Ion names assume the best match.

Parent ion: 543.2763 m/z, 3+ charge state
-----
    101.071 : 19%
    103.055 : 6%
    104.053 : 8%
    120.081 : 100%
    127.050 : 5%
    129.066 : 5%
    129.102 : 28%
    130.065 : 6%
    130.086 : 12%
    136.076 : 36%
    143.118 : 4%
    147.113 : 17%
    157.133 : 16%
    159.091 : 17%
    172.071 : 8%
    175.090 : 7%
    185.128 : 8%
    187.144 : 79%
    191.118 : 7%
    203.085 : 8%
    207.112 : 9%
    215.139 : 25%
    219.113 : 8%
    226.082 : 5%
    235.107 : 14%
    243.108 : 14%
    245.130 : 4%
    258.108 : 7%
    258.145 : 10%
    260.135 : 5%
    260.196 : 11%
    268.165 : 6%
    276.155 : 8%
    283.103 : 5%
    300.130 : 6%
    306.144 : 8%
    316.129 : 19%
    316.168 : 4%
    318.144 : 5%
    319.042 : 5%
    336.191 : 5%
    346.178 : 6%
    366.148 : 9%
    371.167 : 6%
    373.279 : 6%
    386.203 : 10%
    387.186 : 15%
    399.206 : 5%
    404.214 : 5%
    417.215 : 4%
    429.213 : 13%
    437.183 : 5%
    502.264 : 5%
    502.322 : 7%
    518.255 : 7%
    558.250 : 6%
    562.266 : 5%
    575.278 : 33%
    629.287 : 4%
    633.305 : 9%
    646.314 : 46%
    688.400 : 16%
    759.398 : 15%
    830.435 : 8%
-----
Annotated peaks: y1 +K = 147.113; y2 +E = 276.155; y3 +Q = 404.214; y4 +N = 518.255; y5 +G = 575.278; y6 +A = 646.314; y7 +L = 759.398; y8 +A = 830.435; b2 +TL = 215.139; b3 +M = 346.178; b4 +A = 417.215; y1-H2O = 129.102; y1-NH3 = 130.086; y2-H2O = 258.145; y3-H2O = 386.203; y3-NH3 = 387.186; y5-NH3 = 558.250; y6-NH3 = 629.287; b4-H2O = 399.206; b5-H2O = 562.266; b6-H2O = 633.305; a2 = 187.144; AG internal = 129.066; AL-CO internal = 157.133; GN internal = 172.071; MA-CO internal = 175.090; AL internal = 185.128; AF-CO internal = 191.118; MA internal = 203.085; AY-CO internal = 207.112; AF internal = 219.113; AY internal = 235.107; NQ internal = 243.108; LM internal = 245.130; QE internal = 258.108; GNQ internal = 300.130; AYA internal = 306.144; LMA internal = 316.168; MAY internal = 366.148; AGNQ internal = 371.167; MAYA internal = 437.183; imm. Q = 101.071; imm. M = 104.053; imm. F = 120.081; imm. Y = 136.076
Sequences that fit: {"TLMAYAFALAGNQEK": "99%"}
Formula: C73H114N18O22S
Calculated monoisotopic mass: 1626.8076 Da
Mass error: -0.3 ppm
Intensity explained: 82%
Cleavages seen: 11 of 14
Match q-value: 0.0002
Protein: Murinoglobulin-1 (Mug1, Q03626)
Organism: Rattus norvegicus
Order not fixed by the main ion series: T1-L2, Y5-F7

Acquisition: Species: Rattus norvegicus. Conditions of this sample: method: nanoLC-MS/MS, data-dependent acquisition, label-free. Protease: trypsin.